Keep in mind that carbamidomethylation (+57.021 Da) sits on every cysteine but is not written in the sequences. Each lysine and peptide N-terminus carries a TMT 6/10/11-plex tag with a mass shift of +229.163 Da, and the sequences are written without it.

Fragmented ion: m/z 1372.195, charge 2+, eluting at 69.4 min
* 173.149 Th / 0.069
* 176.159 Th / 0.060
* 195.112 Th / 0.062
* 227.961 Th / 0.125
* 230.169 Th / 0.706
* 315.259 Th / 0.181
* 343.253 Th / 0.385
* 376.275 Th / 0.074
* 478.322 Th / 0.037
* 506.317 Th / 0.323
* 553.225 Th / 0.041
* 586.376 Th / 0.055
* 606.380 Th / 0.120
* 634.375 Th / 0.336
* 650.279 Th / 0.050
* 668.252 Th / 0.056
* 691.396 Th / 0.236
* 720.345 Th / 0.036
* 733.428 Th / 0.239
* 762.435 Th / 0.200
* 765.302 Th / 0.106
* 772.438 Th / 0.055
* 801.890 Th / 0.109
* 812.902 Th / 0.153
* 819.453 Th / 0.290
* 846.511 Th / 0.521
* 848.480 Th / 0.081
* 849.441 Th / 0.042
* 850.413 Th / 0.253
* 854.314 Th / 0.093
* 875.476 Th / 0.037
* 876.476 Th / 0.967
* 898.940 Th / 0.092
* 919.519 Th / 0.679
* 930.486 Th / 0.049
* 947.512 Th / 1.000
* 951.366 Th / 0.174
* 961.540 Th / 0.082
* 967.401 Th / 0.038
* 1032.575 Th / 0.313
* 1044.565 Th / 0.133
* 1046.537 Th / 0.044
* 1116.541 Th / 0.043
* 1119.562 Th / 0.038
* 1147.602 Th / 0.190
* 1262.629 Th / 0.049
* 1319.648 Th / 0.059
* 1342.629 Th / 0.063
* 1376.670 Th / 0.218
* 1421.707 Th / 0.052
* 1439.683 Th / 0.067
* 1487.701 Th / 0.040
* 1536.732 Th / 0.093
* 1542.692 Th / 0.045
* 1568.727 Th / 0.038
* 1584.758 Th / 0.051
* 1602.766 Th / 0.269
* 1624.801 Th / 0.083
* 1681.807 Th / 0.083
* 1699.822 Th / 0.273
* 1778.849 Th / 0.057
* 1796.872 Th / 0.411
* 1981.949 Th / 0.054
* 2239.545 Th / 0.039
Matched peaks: y4 at 733.43, y5 at 846.51, y6 at 961.54, y7 at 1032.58, y8 at 1147.60, y9 at 1262.63, y10 at 1319.65, y11 at 1376.67, y13 at 1602.77, y13++ at 801.89, y14 at 1699.82, y14++ at 850.41, y15 at 1796.87, y15++ at 898.94, y18 at 1981.95, b1 at 343.25, b2 at 506.32, b3 at 634.38, b4 at 691.40, b5 at 762.44, b6 at 819.45, b7 at 876.48, b8 at 947.51, b9 at 1044.57, y12-H2O at 1487.70, y13-H2O at 1584.76, y14-H2O at 1681.81, y15-H2O at 1778.85, b8-NH3 at 930.49, a1 at 315.26, a2 at 478.32, a3 at 606.38, a7 at 848.48, a8 at 919.52, internal-PP at 195.11, internal-PPEGGD at 553.23, internal-DLK at 586.38, whole tag at 230.17
Sequences that fit:
- LYQGAGGAPPPEGGDDADLKDEL	confident
PTMs: only the fixed ones
Elemental formula: C114[13C]8H189N27[15N]2O42
Calculated monoisotopic mass: 2742.3754 Da
Backbone bonds with an ion: 18 of 22
From protein: Endoplasmic reticulum chaperone BiP (Hsc70-3, P29844)
Protein positions: 634-656
Organism: Drosophila melanogaster

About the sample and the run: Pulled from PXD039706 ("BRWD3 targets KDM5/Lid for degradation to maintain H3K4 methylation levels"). Species sampled: Drosophila melanogaster. Sample details: material: embryos; time: 18-24 h after egg laying; extract: anti-HA immunoprecipitation; mixed conditions: BRWD3-HA IP and Oregon-R control IP, 3 replicates each. Protein cleavage by trypsin. MS/MS on Orbitrap Fusion, fragmentation by HCD.